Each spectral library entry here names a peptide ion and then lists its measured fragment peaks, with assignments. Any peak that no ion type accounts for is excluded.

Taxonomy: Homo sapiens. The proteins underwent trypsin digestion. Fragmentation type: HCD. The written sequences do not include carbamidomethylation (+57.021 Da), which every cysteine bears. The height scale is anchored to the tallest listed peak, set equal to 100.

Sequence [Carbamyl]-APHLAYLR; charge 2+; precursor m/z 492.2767
- 136.076(10) = immonium Y
- 158.092(5) = y1-NH3
- 175.119(27) = y1
- 207.124(12) = internal PH-CO
- 212.103(3) = b2
- 223.156(15) = internal HL-CO
- 235.109(2) = internal AY
- 235.119(34) = internal PH
- 251.150(15) = internal HL
- 271.177(8) = y2-NH3
- 288.203(17) = y2
- 322.188(2) = internal HLA
- 348.191(3) = internal LAY
- 348.203(4) = internal PHL
- 349.161(4) = b3
- 386.727(49) = y6^2
- 419.238(3) = internal PHLA
- 434.240(5) = y3-NH3
- 435.253(13) = y7^2
- 451.266(9) = y3
- 505.276(3) = y4-NH3
- 522.303(61) = y4
- 618.362(2) = y5-NH3
- 635.387(100) = y5
- 755.422(2) = y6-NH3
- 772.446(44) = y6
- 869.505(4) = y7
Confidence: 0.99